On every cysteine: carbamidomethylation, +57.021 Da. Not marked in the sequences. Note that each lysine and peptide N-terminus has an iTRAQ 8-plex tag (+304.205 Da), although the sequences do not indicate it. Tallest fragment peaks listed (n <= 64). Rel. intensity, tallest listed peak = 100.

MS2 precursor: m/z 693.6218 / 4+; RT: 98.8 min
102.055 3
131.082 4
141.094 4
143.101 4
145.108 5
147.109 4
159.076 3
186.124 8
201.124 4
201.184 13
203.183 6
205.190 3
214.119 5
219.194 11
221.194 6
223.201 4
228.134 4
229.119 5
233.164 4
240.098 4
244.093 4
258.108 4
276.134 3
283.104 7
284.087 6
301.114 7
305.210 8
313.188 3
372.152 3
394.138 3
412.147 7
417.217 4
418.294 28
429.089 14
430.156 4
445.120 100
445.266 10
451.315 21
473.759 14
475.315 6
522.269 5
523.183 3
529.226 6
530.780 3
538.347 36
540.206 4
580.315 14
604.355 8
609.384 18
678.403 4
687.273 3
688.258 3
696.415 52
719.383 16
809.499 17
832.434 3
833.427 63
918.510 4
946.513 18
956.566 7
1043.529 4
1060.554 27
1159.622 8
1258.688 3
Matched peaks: [(451.315, "y1"), (538.347, "y2"), (609.384, "y3"), (696.415, "y4"), (809.499, "y5"), (956.566, "y6"), (418.294, "b1"), (475.315, "b2"), (604.355, "b3"), (719.383, "b4"), (833.427, "b5"), (946.513, "b6"), (1060.554, "b7"), (1159.622, "b8"), (1258.688, "b9"), (678.403, "y4-H2O"), (1043.529, "b7-NH3"), (918.510, "a6"), (131.082, "internal SA-CO"), (159.076, "internal SA"), (186.124, "internal NV-CO"), (201.124, "internal IS"), (214.119, "internal NV"), (228.134, "internal NI"), (229.119, "internal VE"), (240.098, "internal EQ-H2O"), (244.093, "internal NE"), (258.108, "internal EQ"), (276.134, "internal QF"), (283.104, "internal EGN-H2O"), (301.114, "internal EGN"), (313.188, "internal NVV"), (372.152, "internal NEQ"), (430.156, "internal EGNE"), (102.055, "immonium E"), (305.210, "tag ion")]
Match: LGEDNINVVEGNEQFISASK, high, 99%
Modified residues: only the fixed ones | Chemical formula: C106[13C]14H195N31[15N]2O41 | Calculated monoisotopic mass: 2770.4599 Da | Precursor error: -0.6 ppm | Matched intensity: 62% | Bond coverage: 15 of 19 | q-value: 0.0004 | Observed mass: 2770.458 Da | Residues the ladder does not order: E10-Q14

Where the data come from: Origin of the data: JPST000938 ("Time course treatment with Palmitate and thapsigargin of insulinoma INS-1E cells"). Species sampled: Rattus rattus. Experimental condition: material: INS-1E insulinoma cells; strain: INS-1E. Enzyme used for proteolysis: trypsin. Which instrument and fragmentation? LTQ Orbitrap Velos and HCD.